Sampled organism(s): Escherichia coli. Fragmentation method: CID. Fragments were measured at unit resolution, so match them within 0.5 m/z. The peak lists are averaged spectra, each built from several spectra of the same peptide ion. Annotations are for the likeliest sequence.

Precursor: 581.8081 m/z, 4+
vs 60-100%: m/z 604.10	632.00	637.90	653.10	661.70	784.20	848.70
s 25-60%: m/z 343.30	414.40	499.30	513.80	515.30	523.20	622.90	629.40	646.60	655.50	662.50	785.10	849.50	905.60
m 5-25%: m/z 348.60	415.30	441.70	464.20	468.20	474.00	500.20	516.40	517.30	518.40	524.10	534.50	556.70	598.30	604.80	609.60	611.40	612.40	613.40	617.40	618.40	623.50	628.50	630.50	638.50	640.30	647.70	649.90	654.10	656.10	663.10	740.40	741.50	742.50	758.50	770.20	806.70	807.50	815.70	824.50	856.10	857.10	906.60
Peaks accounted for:
y3 +PAR 343.30
y4 +A 414.40
y5 +T 515.30
y6 +N 629.40
y7 +E 758.50
y15++ 815.70
b4 499.30
b7 +PVE 824.50
b9++ +SR 534.50
b14++ 784.20
b14+++ 523.20
b15++ +E 848.70
b17+++ +NT 637.90
y6-H2O 611.40
b11-H2O++ or y17+++ 609.60
b18+++ or b12++ 661.70
y8 or b16++ 905.60
y4 isotope 415.30
b4 isotope 500.20
y5 isotope 516.40
y6 isotope 630.50
Candidates, best first:
1. RDVKPVESRPASPFENTAPAR: 0.99
Mods: none | Formula: C100H162N32O32 | Species: Escherichia coli